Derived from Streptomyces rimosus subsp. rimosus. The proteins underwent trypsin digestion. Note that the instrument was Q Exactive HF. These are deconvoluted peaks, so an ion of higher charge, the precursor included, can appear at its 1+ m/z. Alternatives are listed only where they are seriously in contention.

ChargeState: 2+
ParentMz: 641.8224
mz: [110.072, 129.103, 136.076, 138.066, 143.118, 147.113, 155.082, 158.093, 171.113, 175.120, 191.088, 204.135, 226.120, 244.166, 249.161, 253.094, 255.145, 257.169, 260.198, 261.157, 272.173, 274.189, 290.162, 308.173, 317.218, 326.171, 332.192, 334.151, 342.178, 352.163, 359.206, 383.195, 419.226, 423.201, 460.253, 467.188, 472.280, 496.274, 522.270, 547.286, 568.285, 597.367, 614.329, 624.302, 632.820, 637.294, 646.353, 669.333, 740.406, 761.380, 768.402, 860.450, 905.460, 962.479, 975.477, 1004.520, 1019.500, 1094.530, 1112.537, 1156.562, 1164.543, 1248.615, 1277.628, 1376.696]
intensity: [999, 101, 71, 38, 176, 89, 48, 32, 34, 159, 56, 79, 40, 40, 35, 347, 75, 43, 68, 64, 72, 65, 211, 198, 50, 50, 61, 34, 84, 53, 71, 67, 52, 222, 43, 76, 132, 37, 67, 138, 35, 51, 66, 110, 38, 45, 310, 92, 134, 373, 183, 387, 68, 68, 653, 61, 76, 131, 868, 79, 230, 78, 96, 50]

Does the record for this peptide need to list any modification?
Modifications to report: none.

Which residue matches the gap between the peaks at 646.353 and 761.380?
gap=115.027; residue=aspartate (D); residue mass=115.027

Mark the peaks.
175.120 [y1]; 359.206 [y3]; 460.253 [y4]; 547.286 [y5]; 646.353 [y6]; 761.380 [y7]; 860.450 [y8]; 975.477 [y9]; 1112.537 [y10]; 171.113 [b2]; 308.173 [b3]; 423.201 [b4]; 522.270 [b5]; 637.294 [b6]; 158.093 [y1-NH3]; 342.178 [y3-NH3]; 1094.530 [y10-H2O]; 290.162 [b3-H2O]; 143.118 [a2]; 632.820 [prec-H2O²⁺]; 253.094 [internal HD]; 352.163 [internal HDV]; 467.188 [internal HDVD]; 110.072 [immonium H]

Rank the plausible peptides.
GIHDVDVSTPSR
Match confidence: confident, 98%

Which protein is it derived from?
Formate acetyltransferase (pflB, A0ABY3ZH54), residues 86 to 97.

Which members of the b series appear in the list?
b2, b3, b4, b5 and b6.

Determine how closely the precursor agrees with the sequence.
The m/z should be 641.8229 in theory, so the error is -0.8 ppm.

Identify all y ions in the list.
y1, y3, y4, y5, y6, y7, y8, y9 and y10.